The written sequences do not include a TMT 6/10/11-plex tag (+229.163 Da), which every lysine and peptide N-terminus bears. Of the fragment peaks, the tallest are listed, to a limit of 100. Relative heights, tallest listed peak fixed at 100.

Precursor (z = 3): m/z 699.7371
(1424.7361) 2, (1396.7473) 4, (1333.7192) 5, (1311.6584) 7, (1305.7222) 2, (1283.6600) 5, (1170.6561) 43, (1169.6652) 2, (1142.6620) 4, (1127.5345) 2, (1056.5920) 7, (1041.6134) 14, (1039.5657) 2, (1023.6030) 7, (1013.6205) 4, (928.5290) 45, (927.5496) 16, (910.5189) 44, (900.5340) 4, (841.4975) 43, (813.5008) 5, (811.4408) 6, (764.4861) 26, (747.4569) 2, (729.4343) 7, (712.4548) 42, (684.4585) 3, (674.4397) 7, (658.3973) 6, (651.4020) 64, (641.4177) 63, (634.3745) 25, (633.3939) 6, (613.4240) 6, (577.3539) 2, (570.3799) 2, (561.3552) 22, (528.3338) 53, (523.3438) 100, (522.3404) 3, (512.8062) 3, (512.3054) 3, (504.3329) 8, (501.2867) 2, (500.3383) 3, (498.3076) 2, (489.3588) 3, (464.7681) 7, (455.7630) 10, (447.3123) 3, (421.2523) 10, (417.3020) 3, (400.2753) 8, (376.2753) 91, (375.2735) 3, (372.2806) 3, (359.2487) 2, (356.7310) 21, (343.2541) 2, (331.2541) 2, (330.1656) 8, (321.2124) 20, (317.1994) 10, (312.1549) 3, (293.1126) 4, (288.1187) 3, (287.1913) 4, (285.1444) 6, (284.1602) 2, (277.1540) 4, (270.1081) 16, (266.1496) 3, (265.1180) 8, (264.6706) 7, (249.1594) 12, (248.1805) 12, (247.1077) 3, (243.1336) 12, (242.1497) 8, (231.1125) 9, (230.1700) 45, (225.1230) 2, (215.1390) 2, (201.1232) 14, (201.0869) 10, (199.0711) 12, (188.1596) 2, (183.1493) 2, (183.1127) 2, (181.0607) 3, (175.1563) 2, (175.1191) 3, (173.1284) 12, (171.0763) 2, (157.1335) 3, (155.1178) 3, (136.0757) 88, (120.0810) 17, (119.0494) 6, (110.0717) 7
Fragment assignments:
y2: 523.34
y1: 376.28
Imm-Y: 136.08
y3: 651.40
b4: 641.42
b3: 528.33
intact tag: 230.17
b7: 928.53
b7-H2O: 910.52
b9: 1170.66
b6: 841.50
b5: 712.45
y4: 764.49
y3-NH3: 634.37
Imm-F: 120.08
y5: 927.55
internal AES-H2O: 270.11
internal SL: 201.12
b8: 1041.61
internal YL-CO: 249.16
internal SL-CO: 173.13
internal LE: 243.13
y5-NH3^2: 455.76
internal AE: 201.09
b2: 400.28
internal EY-CO: 265.12
internal LQ: 242.15
internal ESL: 330.17
y6: 1056.59
b8-H2O: 1023.60
y3-H2O: 633.39
a4: 613.42
b10: 1333.72
a6: 813.50
internal YL: 277.15
a9: 1142.66
internal EY: 293.11
b1: 287.19
a8: 1013.62
a7: 900.53
a3: 500.34
a5: 684.46
a2: 372.28
internal AES: 288.12
internal ESL-H2O: 312.15
internal LE-CO: 215.14
internal LE-H2O: 225.12
y7: 1169.67
y4-NH3: 747.46
internal SL-H2O: 183.11
y1-NH3: 359.25
y6-NH3: 1039.57
a10: 1305.72
First choice: GLQLAESLEYLQFK (confidence 99%)
Modified residues: only the fixed ones
Elemental formula: C92[13C]8H159N19[15N]2O27
Calculated monoisotopic mass: 2096.1923 Da
Mass error: -1.4 ppm
Matched intensity: 80%
Bonds covered: 13 of 13
Protein match: Spectrin alpha, erythrocytic 1 (SPTA1, F6ZK25)
Residues whose order the peaks leave open: none

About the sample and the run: Organism: Equus caballus. Conditions of this sample: strain: Warmblood; material: gluteus medius muscle; mixed groups: myofibrillar myopathy and control horses in one TMT10 set; extract: RIPA buffer protein extract, tryptic peptides. Protease for the digest: trypsin. Spectra from Q Exactive HF.